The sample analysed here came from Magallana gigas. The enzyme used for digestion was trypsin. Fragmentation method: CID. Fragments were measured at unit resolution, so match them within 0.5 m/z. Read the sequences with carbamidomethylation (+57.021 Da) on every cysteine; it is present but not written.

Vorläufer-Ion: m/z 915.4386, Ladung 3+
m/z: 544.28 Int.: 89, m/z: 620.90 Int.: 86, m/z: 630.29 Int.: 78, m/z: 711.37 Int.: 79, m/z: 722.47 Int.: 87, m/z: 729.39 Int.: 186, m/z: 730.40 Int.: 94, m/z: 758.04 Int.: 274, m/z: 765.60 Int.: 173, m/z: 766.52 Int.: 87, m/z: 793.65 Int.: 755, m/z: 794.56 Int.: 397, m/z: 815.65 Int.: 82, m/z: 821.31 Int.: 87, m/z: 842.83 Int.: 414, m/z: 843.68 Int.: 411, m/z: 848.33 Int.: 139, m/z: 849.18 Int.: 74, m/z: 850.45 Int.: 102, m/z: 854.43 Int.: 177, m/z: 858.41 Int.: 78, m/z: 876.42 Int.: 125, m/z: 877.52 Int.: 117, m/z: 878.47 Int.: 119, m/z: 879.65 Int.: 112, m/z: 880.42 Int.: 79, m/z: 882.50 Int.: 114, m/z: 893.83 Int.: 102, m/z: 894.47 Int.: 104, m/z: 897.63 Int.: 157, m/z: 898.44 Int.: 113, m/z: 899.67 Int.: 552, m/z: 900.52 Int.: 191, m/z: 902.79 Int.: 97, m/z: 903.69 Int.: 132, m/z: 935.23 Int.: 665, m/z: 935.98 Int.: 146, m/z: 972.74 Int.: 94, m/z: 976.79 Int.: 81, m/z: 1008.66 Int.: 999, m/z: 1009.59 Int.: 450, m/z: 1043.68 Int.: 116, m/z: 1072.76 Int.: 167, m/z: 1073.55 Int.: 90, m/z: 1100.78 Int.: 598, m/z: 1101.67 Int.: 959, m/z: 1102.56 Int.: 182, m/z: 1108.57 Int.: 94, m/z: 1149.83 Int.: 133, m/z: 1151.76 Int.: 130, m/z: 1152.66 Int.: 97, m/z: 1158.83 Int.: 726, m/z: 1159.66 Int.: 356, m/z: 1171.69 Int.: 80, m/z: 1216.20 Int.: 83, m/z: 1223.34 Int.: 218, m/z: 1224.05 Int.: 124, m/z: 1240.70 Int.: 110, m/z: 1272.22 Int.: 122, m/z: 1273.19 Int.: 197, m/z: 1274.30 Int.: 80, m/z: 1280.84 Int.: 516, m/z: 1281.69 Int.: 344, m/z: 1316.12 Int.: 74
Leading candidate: LADEDGQFALVAACAAGGIGHGM[Oxidation]IVER
Confidence in the match: 99%
PTMs: oxidation on M23
Formula: C116H186N34O39S2
Backbone bonds with an ion: 12 of 26
Peaks accounted for:
ion	m/z
y20++	1008.66
y16++	793.65
y23++	1158.83
y19++	935.23
y22++	1100.78
y18++	899.67
y25++	1280.84
y17++	842.83
y15++ or b15-H2O++	758.04
y24++	1223.34
b7	729.39
y21++	1072.76
b8	876.42
b7 13C	730.40
b5	544.28
y14++ or b14-H2O++	722.47
b24++	1171.69
b7-H2O	711.37
b8-H2O	858.41
y26++	1316.12